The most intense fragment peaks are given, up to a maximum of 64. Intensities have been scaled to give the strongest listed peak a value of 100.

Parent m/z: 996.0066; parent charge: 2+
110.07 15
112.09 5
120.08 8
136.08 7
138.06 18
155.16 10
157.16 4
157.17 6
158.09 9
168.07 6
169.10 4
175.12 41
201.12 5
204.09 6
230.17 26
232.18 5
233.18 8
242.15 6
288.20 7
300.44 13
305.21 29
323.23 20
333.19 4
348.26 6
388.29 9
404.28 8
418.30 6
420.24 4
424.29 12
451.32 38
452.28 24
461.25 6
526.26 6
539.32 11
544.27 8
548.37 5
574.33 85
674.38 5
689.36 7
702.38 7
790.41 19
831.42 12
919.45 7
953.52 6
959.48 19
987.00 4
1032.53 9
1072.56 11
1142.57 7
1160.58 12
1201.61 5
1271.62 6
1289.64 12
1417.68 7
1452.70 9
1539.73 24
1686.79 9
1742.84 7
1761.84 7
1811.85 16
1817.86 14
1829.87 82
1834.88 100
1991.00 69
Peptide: [TMTpro]-FSYEQLETDLQASR
Assignment confidence: 0.99
Modifications: a TMTpro tag on the N-terminus; Monoisotopic mass: 1989.9968 Da; Error: +0.9 ppm; Share of listed intensity explained: 50%; From protein: Golgin subfamily B member 1 (GOLGB1, Q14789); Observed mass: 1989.999 Da; Residues the ladder does not order: A12-S13
Peaks accounted for:
110.07 15 n/a
112.09 5 imm. R-NH3
120.08 8 imm. F
136.08 7 imm. Y
138.06 18 n/a
155.16 10 n/a
157.16 4 n/a
157.17 6 n/a
158.09 9 y1-NH3
168.07 6 n/a
169.10 4 n/a
175.12 41 y1
201.12 5 n/a
204.09 6 n/a
230.17 26 n/a
232.18 5 n/a
233.18 8 n/a
242.15 6 n/a
288.20 7 n/a
300.44 13 n/a
305.21 29 whole tag
323.23 20 n/a
333.19 4 y3
348.26 6 n/a
388.29 9 n/a
404.28 8 n/a
418.30 6 n/a
420.24 4 n/a
424.29 12 a1
451.32 38 n/a
452.28 24 b1
461.25 6 y4
526.26 6 n/a
539.32 11 b2
544.27 8 n/a
548.37 5 n/a
574.33 85 y5
674.38 5 a3
689.36 7 y6
702.38 7 b3
790.41 19 y7
831.42 12 b4
919.45 7 y8
953.52 6 n/a
959.48 19 b5
987.00 4 prec-H2O(2+)
1032.53 9 y9
1072.56 11 b6
1142.57 7 n/a
1160.58 12 y10
1201.61 5 b7
1271.62 6 y11-H2O
1289.64 12 y11
1417.68 7 b9
1452.70 9 y12
1539.73 24 y13
1686.79 9 n/a
1742.84 7 n/a
1761.84 7 n/a
1811.85 16 n/a
1817.86 14 n/a
1829.87 82 n/a
1834.88 100 n/a
1991.00 69 prec

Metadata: Organism of origin: Homo sapiens. Digestion of the proteins employed trypsin. For these measurements the instrument was Q Exactive HF-X. The peak lists were processed by MaxQuant, which moves fragments of known charge to their 1+ m/z.